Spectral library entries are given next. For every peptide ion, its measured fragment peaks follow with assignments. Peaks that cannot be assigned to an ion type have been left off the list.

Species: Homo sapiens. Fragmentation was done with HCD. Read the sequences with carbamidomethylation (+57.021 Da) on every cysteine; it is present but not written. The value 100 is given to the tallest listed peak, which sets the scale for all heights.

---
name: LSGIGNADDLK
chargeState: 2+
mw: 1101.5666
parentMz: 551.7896
mass_to_charge: [732.3501, 902.4534, 989.4873, 173.1281, 240.1336, 201.1229, 143.1177, 260.1963, 258.1444, 129.1020, 147.1124, 130.0860, 675.3287, 561.2860, 375.2227, 183.1126, 845.4339, 490.2476, 171.1120, 230.1492, 971.4692, 715.3257]
rel_int: [100, 53, 40, 37, 36, 36, 28, 27, 25, 22, 21, 14, 13, 11, 10, 10, 8, 8, 8, 5, 4, 4]
assignment: ["y7", "y9", "y10", "a2", "b3-H2O", "b2", "internal GI-CO", "y2", "b3", "y1-H2O", "y1", "y1-NH3", "y6", "y5", "y3", "b2-H2O", "y8", "y4", "internal GI", "a3", "y10-H2O", "y7-NH3"]
Probability: 99%